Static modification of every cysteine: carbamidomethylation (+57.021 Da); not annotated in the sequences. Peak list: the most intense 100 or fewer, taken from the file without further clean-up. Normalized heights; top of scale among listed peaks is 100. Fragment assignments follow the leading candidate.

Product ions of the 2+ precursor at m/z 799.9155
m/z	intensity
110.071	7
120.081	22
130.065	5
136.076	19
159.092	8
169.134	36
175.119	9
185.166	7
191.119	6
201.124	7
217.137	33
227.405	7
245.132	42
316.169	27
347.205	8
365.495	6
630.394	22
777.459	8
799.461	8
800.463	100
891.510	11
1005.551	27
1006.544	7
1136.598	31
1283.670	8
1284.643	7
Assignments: 175.119 -> y1 +R, 347.205 -> y3 +TA, 630.394 -> y6 +GLI, 777.459 -> y7 +F, 891.510 -> y8 +N, 1005.551 -> y9 +N, 1136.598 -> y10 +M, 1283.670 -> y11 +F, 245.132 -> b2 +LM, 316.169 -> b3 +A, 217.137 -> a2, 120.081 -> immonium F
Candidate peptides:
1. LMAFMNNFGLITAR (99%)
Chemical formula: C72H115N19O18S2
Calculated mass: 1597.8109 Da
Precursor mass error: +3.5 ppm
Protein's organism: Paracoccus denitrificans
Order taken from the database: L1-M2, G9-I11, T12-A13

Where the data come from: The sample analysed here came from Paracoccus denitrificans PD1222. Protease used: trypsin. Run on Q Exactive.